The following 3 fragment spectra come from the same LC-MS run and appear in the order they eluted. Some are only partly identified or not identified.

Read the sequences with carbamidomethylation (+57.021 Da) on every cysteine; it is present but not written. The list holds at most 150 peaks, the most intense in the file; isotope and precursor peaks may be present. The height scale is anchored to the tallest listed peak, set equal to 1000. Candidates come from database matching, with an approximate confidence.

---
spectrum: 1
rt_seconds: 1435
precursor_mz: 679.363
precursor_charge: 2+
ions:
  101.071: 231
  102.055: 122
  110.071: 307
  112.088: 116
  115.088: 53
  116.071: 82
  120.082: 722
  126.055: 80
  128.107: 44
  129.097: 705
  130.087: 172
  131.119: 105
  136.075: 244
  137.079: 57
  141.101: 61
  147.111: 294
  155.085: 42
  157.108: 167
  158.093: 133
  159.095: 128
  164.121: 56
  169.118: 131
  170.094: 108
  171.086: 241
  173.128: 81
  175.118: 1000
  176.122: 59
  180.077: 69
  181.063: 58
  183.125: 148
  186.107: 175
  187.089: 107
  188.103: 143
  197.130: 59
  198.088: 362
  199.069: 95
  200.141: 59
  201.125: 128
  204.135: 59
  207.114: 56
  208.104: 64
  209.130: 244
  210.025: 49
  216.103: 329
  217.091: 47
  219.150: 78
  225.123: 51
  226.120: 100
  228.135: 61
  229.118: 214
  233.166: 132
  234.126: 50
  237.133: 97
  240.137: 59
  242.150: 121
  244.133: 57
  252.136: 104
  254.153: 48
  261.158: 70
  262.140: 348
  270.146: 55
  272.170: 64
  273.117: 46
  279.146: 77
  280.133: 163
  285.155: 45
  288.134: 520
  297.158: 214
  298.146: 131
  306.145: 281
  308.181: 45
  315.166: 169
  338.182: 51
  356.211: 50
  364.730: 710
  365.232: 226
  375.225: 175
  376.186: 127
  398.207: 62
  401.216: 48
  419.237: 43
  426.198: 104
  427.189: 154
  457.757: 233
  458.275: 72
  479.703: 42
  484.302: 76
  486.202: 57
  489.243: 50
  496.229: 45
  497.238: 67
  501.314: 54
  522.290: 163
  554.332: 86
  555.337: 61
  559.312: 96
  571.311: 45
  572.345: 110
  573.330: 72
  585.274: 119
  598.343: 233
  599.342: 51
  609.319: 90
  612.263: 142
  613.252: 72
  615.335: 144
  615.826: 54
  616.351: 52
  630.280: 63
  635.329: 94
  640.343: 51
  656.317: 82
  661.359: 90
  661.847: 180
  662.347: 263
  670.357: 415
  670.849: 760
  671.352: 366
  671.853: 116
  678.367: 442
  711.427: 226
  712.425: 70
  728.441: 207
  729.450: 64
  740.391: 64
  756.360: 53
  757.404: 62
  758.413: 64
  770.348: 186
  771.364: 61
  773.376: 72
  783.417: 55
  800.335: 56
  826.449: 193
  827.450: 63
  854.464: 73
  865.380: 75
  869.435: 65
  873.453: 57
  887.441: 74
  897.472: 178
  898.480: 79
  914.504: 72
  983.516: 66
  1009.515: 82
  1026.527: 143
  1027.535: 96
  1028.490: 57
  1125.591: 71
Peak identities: 175.118: y1 +R, 728.441: y6, 364.730: y6^2+, 914.504: y8 +AD, 457.757: y8^2+, 522.290: y9^2+ +E, 615.335: y11^2+ +SV, 315.166: b3 +QSV, 630.280: b6 +EAD, 157.108: y1-H2O, 158.093: y1-NH3, 484.302: y4-NH3, 598.343: y5-NH3, 711.427: y6-NH3, 356.211: y6-NH3^2+, 826.449: y7-NH3, 897.472: y8-NH3, 1026.527: y9-NH3, 1125.591: y10-NH3, 198.088: b2-H2O, 199.069: b2-NH3, 297.158: b3-H2O, 426.198: b4-H2O, 427.189: b4-NH3, 497.238: b5-H2O, 612.263: b6-H2O, 613.252: b6-NH3, 101.071: a1, 188.103: a2, 670.357: precursor-H2O^2+, 670.849: precursor-NH3^2+, 285.155: ING internal, 102.055: Imm-E, 112.088: Imm-R-NH3, 176.122: y1 13C, 365.232: y6^2+ 13C, 599.342: y5-NH3 13C, 671.352: precursor-NH3^2+ 13C, 671.853: precursor-NH3^2+ 13C2, 712.425: y6-NH3 13C, 729.450: y6 13C, 827.450: y7-NH3 13C, 898.480: y8-NH3 13C, 1027.535: y9-NH3 13C
Call: QSVEADINGLRR (prob. 0.80) or TVHEMKKELDK (prob. 0.15)
The evidence is split between these peptides.
Neutral mass: 1356.711 Da

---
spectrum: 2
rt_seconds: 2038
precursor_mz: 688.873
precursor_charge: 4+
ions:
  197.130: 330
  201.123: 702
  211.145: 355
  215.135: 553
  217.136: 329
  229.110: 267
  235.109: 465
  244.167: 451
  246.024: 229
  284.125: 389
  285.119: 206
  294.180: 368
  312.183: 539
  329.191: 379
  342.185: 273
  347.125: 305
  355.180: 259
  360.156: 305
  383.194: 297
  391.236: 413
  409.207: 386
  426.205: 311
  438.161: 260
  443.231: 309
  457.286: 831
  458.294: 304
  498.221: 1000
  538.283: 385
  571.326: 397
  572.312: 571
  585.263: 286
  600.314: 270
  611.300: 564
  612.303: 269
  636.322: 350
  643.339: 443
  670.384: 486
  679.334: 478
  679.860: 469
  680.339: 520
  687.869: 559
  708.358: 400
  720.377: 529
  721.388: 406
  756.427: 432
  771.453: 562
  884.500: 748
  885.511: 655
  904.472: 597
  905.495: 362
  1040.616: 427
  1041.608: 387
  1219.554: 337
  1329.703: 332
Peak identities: 457.286: y4, 571.326: y5 +N, 670.384: y6 +V, 771.453: y7 +T, 1040.616: y10 +GVL, 1329.703: y13 +SSD, 211.145: b2 +IP, 611.300: b6, 708.358: b7 +P, 756.427: y15-H2O^2+, 904.472: b9-H2O, 284.125: PAD internal, 383.194: PADV internal, 498.221: PADVD internal, 458.294: y4 13C, 612.303: b6 13C
Call: IPADVDPLTITSSLSSDGVLTVNGPRK (prob. 0.90)
Mods: none; Calculated mass: 2751.4654 Da; Matched intensity: 33%; Backbone bonds with an ion: 9 of 26; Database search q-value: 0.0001; Protein: Alpha-crystallin B chain (Cryab, P23927); Neutral mass: 2751.463 Da; Order not fixed by the main ion series: I1-P2, A3-D6, L8-L14, S15-D17, G18-L20, G24-K27

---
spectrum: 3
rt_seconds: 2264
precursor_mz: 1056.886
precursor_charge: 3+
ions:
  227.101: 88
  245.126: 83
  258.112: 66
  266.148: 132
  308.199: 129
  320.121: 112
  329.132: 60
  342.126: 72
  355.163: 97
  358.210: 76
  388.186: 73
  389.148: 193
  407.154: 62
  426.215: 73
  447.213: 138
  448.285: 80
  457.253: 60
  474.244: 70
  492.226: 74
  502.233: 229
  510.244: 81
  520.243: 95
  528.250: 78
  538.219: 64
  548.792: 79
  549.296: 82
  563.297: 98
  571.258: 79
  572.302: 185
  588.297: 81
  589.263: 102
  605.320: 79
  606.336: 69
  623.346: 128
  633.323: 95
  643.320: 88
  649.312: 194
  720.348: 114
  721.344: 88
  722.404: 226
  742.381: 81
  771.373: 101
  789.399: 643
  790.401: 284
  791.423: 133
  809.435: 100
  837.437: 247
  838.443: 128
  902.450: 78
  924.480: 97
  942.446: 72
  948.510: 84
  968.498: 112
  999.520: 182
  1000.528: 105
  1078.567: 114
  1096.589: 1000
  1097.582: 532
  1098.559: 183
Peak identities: 448.285: y4, 563.297: y5 +D, 789.399: y7 +PE, 999.520: y9 +PL, 1096.589: y10 +P, 548.792: y10^2+, 320.121: b3 +DGF, 407.154: b4 +S, 520.243: b5 +L, 633.323: b6 +I, 720.348: b7 +S, 771.373: y7-H2O, 1078.567: y10-H2O, 389.148: b4-H2O, 502.233: b5-H2O, 227.101: PE internal, 245.126: PF internal, 266.148: PPA internal, 342.126: PED internal, 358.210: PFL internal, 572.302: PFLVD internal, 649.312: PPLPED internal, 549.296: y10^2+ 13C, 790.401: y7 13C, 1000.528: y9 13C
Call: DGFSLISPPAPFLVDAVTSSAPPLPEDSTLK (prob. 0.90)
Mods: none; Calculated mass: 3167.6278 Da; Matched intensity: 54%; Backbone bonds with an ion: 10 of 30; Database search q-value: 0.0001; Protein: Band 4.1-like protein 5 (Epb41l5, Q8BGS1); Neutral mass: 3167.636 Da; Order not fixed by the main ion series: D1-F3, P8-A21, P23-L24, P25-E26, S28-K31

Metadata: The origin of the sample is Mus musculus. Experimental condition: strain: C57BL/6J; material: retina; extract: global proteome (no glycan enrichment). Digested with trypsin. Spectrometer: LTQ Orbitrap Velos.